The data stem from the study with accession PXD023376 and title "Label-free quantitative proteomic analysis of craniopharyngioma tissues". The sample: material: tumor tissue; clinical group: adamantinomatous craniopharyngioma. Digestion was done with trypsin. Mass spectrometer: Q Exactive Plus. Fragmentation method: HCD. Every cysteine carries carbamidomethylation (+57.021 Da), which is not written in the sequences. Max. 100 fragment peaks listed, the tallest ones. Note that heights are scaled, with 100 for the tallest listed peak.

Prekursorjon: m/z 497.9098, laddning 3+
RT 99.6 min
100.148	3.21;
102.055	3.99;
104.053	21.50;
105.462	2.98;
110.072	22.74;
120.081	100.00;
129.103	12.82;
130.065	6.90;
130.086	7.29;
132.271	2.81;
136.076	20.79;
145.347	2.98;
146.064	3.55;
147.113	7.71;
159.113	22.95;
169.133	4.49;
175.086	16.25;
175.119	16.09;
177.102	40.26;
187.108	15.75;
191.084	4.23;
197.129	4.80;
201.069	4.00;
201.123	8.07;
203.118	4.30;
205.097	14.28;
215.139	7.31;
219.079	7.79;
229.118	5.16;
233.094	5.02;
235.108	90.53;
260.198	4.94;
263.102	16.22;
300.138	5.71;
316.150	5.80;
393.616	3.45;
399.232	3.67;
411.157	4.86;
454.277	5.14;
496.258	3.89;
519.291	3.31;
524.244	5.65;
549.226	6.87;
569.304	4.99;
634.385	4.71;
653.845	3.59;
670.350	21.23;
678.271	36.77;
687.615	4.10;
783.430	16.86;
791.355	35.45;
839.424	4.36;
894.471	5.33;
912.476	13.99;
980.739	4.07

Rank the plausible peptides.
DFMSVELTDGHIK
P(correct): 99%

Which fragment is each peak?
y1 147.113
y2 260.198
y4 454.277
y5 569.304
y6 670.350
y7 783.430
y8 912.476
b2 263.102
y1-18 129.103
y1-17 130.086
y8-18 894.471
a2 235.108
internal SV-28 159.113
internal SV 187.108
internal MS-28 191.084
internal LT-18 197.129
internal MS-18 201.069
internal VE-28 201.123
internal LT 215.139
internal MS 219.079
internal VE 229.118
internal SVE 316.150
imm(E) 102.055
imm(M) 104.053
imm(H) 110.072
imm(F) 120.081

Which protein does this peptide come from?
Laminin subunit alpha-2 (LAMA2, P24043), residues 2387 to 2399.

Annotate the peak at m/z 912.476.
You are looking at y8 at m/z 912.476, which corresponds to the last 8 residues (ELTDGHIK), charge 1+.

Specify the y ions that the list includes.
y1, y2, y4, y5, y6, y7 and y8.

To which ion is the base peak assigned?
That's imm(F) at m/z 120.081, in other words the immonium ion of phenylalanine.